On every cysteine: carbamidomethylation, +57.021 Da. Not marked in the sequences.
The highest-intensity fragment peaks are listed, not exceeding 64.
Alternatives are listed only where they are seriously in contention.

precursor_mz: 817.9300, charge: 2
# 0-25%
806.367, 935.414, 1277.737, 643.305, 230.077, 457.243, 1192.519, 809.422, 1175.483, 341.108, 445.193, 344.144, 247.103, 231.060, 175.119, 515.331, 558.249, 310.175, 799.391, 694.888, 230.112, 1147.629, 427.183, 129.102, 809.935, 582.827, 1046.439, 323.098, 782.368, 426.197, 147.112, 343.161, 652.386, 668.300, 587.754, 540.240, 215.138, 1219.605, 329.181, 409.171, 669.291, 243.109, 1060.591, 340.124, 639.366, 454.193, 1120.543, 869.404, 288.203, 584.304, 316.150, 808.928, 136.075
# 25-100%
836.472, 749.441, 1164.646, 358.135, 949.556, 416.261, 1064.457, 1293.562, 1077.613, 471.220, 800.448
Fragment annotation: 175.119: y1 +R, 288.203: y2 +L, 416.261: y4 +GA, 515.331: y5 +V, 652.386: y6 +H, 749.441: y7 +P, 836.472: y8 +S, 949.556: y9 +L, 1077.613: y10 +Q, 1164.646: y11 +S, 582.827: y11++, 1277.737: y12 +L, 639.366: y12++, 230.077: b2 +DN, 358.135: b3 +Q, 471.220: b4 +L, 558.249: b5 +S, 799.391: b7 +QL, 1120.543: b10 +SPH, 1219.605: b11 +V, 1060.591: y10-NH3, 1147.629: y11-NH3, 694.888: y13-NH3++, 340.124: b3-H2O, 341.108: b3-NH3, 454.193: b4-NH3, 540.240: b5-H2O, 668.300: b6-H2O, 782.368: b7-NH3, 869.404: b8-NH3, 808.928: p-H2O++, 809.422: p-NH3++, 243.109: int(NQ), 329.181: int(QLS), 457.243: int(QLSQ)
Suggested sequence: DNQLSQLSPHVGALR (99%)
Modified residues: none
Chemical formula: C69H115N23O23
Explained intensity: 67%
Backbone bonds with an ion: 12 of 14
Source protein: Volume-regulated anion channel subunit LRRC8E (LRRC8E, Q6NSJ5)
Protein positions: 731-745
Organism: Homo sapiens
Observed mass: 1633.845 Da
Order taken from the database: D1-N2, G12-A13

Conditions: Sample from Homo sapiens. The data were collected using HCD fragmentation.